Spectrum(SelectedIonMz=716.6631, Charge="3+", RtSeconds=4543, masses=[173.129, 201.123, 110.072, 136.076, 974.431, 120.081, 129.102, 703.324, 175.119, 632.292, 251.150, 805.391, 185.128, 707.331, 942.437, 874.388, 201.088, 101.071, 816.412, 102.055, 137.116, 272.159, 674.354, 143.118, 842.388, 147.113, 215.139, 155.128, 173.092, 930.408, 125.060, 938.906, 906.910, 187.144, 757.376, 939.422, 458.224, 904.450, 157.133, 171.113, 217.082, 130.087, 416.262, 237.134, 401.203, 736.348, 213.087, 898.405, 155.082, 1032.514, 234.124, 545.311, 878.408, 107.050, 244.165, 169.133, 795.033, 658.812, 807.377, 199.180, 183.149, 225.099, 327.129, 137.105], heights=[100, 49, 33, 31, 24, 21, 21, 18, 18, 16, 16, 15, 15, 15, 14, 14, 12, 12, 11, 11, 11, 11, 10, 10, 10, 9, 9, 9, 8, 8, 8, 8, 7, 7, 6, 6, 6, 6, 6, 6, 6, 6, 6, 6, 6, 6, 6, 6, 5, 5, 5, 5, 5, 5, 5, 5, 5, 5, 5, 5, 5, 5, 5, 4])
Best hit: SLAEM[+15.9949]ESSHQQVMEELQR
How sure: 0.99
Alternative assignments: nothing close
Modifications: oxidation on M5
Formula: C86H142N26O34S2
Error: +2.4 ppm
Share of listed intensity explained: 58%
Bonds covered: 11 of 17
From protein: TRIO and F-actin-binding protein (TRIOBP, Q9H2D6)
Protein positions: 2114-2131
Observed mass: 2146.967 Da
Order not shown by the fragments: S1-L2, M5-E6, S7-Q10, L16-Q17
Annotated peaks: 101.071 = immonium Q; 102.055 = immonium E; 110.072 = immonium H; 157.133 = internal LA-CO; 173.092 = internal AE-CO; 173.129 = a2; 175.119 = y1; 185.128 = internal LA; 201.088 = internal AE; 201.123 = b2; 217.082 = internal ES; 225.099 = internal SH; 244.165 = a3; 272.159 = b3; 401.203 = b4; 416.262 = y3; 545.311 = y4; 674.354 = y5; 736.348 = y12^2; 805.391 = y6; 842.388 = y14-CH4SO^2; 874.388 = y14^2; 904.450 = y7; 906.910 = y15-CH4SO^2; 930.408 = y15-NH3^2; 938.906 = y15^2; 942.437 = y16-CH4SO^2; 974.431 = y16^2; 1032.514 = y8

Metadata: The biological material was derived from Homo sapiens. Conditions of this sample: material: formalin-fixed paraffin-embedded tumor tissue; clinical group: diffuse large B-cell lymphoma; mixed: patient tumor and super-SILAC cell line standard; extract: tryptic peptides, strong anion exchange fractionation. Peptides were produced with trypsin as the protease. The peptide ions were fragmented by HCD.